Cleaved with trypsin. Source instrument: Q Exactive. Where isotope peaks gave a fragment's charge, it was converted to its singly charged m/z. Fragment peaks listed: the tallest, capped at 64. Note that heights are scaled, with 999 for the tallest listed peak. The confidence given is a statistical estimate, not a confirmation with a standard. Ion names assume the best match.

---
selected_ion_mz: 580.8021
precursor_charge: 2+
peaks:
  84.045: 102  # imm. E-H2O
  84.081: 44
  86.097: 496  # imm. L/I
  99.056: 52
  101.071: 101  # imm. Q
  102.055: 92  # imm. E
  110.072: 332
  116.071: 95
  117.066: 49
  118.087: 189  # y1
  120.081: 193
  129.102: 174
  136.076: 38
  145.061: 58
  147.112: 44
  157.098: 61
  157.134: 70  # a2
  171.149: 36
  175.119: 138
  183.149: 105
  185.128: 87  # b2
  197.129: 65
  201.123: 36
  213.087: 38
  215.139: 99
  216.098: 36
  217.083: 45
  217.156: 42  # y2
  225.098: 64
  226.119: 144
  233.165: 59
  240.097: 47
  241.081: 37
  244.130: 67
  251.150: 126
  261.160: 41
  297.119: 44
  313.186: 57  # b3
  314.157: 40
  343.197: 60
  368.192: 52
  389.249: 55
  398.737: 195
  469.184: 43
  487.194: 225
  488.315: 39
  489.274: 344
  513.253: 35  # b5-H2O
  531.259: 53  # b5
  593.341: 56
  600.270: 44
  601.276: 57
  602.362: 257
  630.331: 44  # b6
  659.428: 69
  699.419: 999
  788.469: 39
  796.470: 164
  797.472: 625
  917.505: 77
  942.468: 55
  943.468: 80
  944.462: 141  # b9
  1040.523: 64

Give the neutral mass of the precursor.
1159.590 Da, i.e. (m/z − 1.00728) × 2.

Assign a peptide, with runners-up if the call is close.
IAQSMVEQGVV
Probability: 99%

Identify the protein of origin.
Glutamate dehydrogenase (NEMVEDRAFT_v1g227888, A7RFX2), residues 445 to 455.

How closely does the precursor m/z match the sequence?
Expected m/z 580.8026; deviation -0.9 ppm.

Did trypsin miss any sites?
Missed sites: 0.